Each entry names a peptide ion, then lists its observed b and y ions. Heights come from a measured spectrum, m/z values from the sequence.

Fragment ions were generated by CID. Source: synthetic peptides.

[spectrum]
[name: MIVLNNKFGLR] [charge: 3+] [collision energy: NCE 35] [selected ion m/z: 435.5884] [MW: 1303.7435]
#M/Z,Rel. Int.,annotation
245.132,45,b2
246.650,6,y4++
344.200,8,b3
345.224,6,y3
407.236,4,b7++
424.741,12,y7++
481.283,57,y8++
492.293,10,y4
530.817,100,y9++
587.359,78,y10++

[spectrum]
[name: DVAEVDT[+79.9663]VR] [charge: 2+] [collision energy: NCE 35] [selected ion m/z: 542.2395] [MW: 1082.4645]
#M/Z,Rel. Int.,annotation
175.119,16,y1
215.103,39,b2
274.187,10,y2
286.140,22,b3
399.673,3,y6++
415.182,45,b4
435.192,100,y7++
455.201,16,y3
484.726,85,y8++
514.251,62,b5
570.228,74,y4
629.278,9,b6
669.297,77,y5
798.339,40,y6
810.292,4,b7
869.376,92,y7
909.360,14,b8

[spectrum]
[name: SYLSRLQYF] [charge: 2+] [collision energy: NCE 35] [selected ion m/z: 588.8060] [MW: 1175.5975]
#M/Z,Rel. Int.,annotation
166.086,1,y1
251.103,16,b2
329.150,69,y2
364.187,11,b3
451.219,4,b4
457.208,9,y3
463.758,18,y7++
506.267,94,b8++
545.290,1,y8++
570.292,9,y4
607.320,12,b5
720.404,19,b6
726.393,5,y5
813.425,27,y6
848.462,100,b7
926.509,31,y7
1011.526,20,b8

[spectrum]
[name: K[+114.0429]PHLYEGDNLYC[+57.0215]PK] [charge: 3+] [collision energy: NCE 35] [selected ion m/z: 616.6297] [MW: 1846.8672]
#M/Z,Rel. Int.,annotation
244.166,7,y2
284.133,3,y4++
295.674,2,b4++
340.198,14,b2
340.675,6,y5++
377.206,10,b5++
397.697,4,y6++
404.196,15,y3
441.727,12,b6++
455.210,9,y7++
470.238,10,b7++
477.257,7,b3
483.721,8,y8++
527.751,23,b8++
548.242,5,y9++
567.260,100,y4
584.773,41,b9++
590.341,12,b4
629.774,2,y10++
641.315,90,b10++
680.344,17,y5
686.316,4,y11++
722.846,13,b11++
753.404,7,b5
754.846,34,y12++
794.387,20,y6
802.862,17,b12++
803.372,10,y13++
882.447,5,b6
909.413,3,y7
939.468,2,b7
966.435,7,y8
1054.495,2,b8
1095.478,3,y9
1168.538,1,b9
1258.541,1,y10

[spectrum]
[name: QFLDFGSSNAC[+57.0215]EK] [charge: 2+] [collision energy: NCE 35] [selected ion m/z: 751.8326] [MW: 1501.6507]
#M/Z,Rel. Int.,annotation
276.155,10,y2
389.218,17,b3
436.186,20,y3
500.214,7,y9++
504.245,17,b4
507.223,17,y4
557.727,10,y10++
614.269,7,y11++
621.266,40,y5
651.314,23,b5
687.803,13,y12++
708.298,53,y6
795.330,23,y7
852.352,100,y8
882.399,3,b8
996.442,3,b9
999.420,50,y9
1067.479,7,b10
1114.447,43,y10
1227.510,27,b11
1356.552,13,b12

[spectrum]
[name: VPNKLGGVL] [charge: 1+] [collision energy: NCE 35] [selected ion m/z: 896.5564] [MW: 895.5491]
#M/Z,Rel. Int.,annotation
439.266,7,b4
552.350,16,b5
586.392,9,y6
609.372,9,b6
666.393,24,b7
700.435,11,y7
765.462,100,b8
797.488,10,y8

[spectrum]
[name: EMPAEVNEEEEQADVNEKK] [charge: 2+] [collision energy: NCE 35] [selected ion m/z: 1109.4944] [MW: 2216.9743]
#M/Z,Rel. Int.,annotation
518.293,6,y4
558.223,1,b5
617.362,14,y5
657.291,2,b6
732.389,8,y6
781.352,1,y13++
803.426,8,y7
830.887,9,y14++
895.408,7,y15++
900.377,1,b8
931.484,7,y8
979.453,100,y17++
1029.419,2,b9
1036.442,1,b18++
1044.973,5,y18++
1060.527,10,y9
1158.462,2,b10
1189.570,9,y10
1287.505,3,b11
1318.612,10,y11
1415.563,2,b12
1447.655,6,y12
1486.600,2,b13
1561.698,19,y13
1601.627,4,b14
1660.766,7,y14
1700.696,2,b15
1789.809,2,y15
1943.781,1,b17

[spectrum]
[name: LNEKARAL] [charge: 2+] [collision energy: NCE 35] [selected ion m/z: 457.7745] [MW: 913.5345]
#M/Z,Rel. Int.,annotation
203.139,2,y2
228.134,21,b2
279.690,2,y5++
344.211,10,y6++
357.177,27,b3
359.240,13,y3
392.227,32,b7++
401.233,100,y7++
430.277,44,y4
485.272,2,b4
556.309,4,b5
558.372,38,y5
687.415,44,y6
712.410,3,b6
783.447,2,b7
801.458,4,y7

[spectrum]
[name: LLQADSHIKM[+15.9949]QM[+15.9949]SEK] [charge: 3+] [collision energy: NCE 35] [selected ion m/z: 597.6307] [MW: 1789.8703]
#M/Z,Rel. Int.,annotation
227.175,6,b2
355.234,3,b3
457.210,1,y7++
513.752,1,y8++
541.298,1,b5
582.281,1,y9++
625.797,6,y10++
683.310,8,y11++
718.829,38,y12++
758.368,3,b13++
765.389,2,b7
782.858,100,y13++
785.317,2,y6
822.890,2,b14++
839.400,9,y14++

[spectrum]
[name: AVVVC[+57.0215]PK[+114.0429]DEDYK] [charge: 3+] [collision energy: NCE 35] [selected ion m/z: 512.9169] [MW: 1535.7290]
#M/Z,Rel. Int.,annotation
171.113,5,b2
213.105,2,y3++
270.181,2,b3
310.176,3,y2
456.209,5,y6++
504.735,3,y7++
584.751,6,y8++
614.287,3,b10++
634.285,16,y9++
683.819,100,y10++
1008.463,1,y7

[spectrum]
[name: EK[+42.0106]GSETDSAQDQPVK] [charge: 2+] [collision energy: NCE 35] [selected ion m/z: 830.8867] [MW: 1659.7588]
#M/Z,Rel. Int.,annotation
246.181,2,y2
300.155,9,b2
343.234,92,y3
357.177,9,b3
444.209,3,b4
471.293,21,y4
538.231,7,b10++
544.765,1,y10++
573.251,8,b5
586.320,48,y5
652.802,1,y12++
674.299,4,b6
681.313,12,y13++
708.300,1,b13++
714.378,52,y6
757.834,2,b14++
766.365,8,y14++
785.415,32,y7
789.326,13,b7
872.447,70,y8
876.358,4,b8
947.395,6,b9
987.474,68,y9
1075.454,9,b10
1088.522,100,y10
1190.481,28,b11
1217.564,31,y11
1304.596,11,y12
1318.539,31,b12
1361.618,63,y13
1514.661,7,b14

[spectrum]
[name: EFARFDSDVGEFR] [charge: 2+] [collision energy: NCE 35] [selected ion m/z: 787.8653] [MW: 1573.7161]
#M/Z,Rel. Int.,annotation
322.187,33,y2
504.257,4,b4
508.251,4,y4
607.320,100,y5
614.291,3,y10++
649.810,3,y11++
651.325,2,b5
722.347,3,y6
723.344,40,y12++
766.352,43,b6
809.379,39,y7
853.384,2,b7
924.406,9,y8
968.411,89,b8
1067.479,6,b9
1071.474,15,y9
1124.501,5,b10
1253.543,31,b11
1400.612,5,b12